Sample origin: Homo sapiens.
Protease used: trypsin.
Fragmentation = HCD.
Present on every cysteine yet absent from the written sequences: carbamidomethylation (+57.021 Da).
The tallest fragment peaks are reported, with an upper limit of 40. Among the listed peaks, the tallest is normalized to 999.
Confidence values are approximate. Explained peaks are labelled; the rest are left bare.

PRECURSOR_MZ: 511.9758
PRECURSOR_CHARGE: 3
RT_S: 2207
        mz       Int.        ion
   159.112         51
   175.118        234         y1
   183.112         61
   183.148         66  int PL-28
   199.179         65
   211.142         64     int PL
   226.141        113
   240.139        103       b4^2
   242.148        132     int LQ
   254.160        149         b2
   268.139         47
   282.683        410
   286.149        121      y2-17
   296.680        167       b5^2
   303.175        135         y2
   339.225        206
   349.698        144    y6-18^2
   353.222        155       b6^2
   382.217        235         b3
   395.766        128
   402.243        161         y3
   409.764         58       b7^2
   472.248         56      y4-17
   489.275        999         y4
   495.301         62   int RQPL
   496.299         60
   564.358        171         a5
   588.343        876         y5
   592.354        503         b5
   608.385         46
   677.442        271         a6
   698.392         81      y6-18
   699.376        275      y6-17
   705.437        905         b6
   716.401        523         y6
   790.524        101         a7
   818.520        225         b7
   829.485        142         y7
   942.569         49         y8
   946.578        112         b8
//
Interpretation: PRQPLLLQVSVQR
ID confidence: very strong, 99%
Other contenders: -
PTMs: none; Theoretical neutral mass: 1532.9151 Da; Backbone bonds with an ion: 11 of 12; Precursor neutral mass: 1532.906 Da